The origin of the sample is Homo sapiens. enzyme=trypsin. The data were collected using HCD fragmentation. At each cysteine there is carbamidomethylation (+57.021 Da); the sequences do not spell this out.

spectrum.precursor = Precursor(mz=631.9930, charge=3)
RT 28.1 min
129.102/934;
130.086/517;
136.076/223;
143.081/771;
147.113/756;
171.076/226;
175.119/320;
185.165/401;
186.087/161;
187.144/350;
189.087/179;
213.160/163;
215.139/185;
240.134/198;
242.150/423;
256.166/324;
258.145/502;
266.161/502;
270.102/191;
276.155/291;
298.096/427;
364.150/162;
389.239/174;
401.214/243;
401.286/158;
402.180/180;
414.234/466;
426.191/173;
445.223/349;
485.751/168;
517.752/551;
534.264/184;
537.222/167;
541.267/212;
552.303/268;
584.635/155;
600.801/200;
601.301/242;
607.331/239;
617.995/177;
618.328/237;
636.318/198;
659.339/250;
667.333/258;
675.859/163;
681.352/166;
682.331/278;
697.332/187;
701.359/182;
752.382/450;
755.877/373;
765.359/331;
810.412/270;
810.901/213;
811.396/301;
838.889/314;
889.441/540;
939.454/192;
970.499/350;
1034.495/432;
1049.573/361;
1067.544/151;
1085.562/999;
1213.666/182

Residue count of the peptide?
15 residues long.

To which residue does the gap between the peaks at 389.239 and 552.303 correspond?
Gap 163.064: tyrosine (Y), residue mass 163.063.

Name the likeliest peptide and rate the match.
(carb)-VLQCHKPVHAEYLEK
Chance of being right: 0.99
Lower-ranked matches: none

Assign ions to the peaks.
129.102 [y1-18], 130.086 [y1-17], 136.076 [immonium Y], 143.081 [b1], 147.113 [y1], 242.150 [internal-LQ], 256.166 [b2], 258.145 [y2-18], 266.161 [internal-HK], 270.102 [internal-CH-28], 276.155 [y2], 298.096 [internal-CH], 364.150 [internal-AEY], 389.239 [y3], 402.180 [internal-LQC], 426.191 [internal-CHK], 445.223 [y7^2+], 485.751 [y8-18^2+], 534.264 [internal-PVHAE], 552.303 [y4], 584.635 [y14^3+], 607.331 [y10^2+], 675.859 [y11^2+], 697.332 [internal-PVHAEY], 752.382 [y6], 755.877 [y12^2+], 810.901 [y13-18^2+], 811.396 [y13-17^2+], 889.441 [y7], 970.499 [y8-18], 1067.544 [y9-18], 1085.562 [y9], 1213.666 [y10]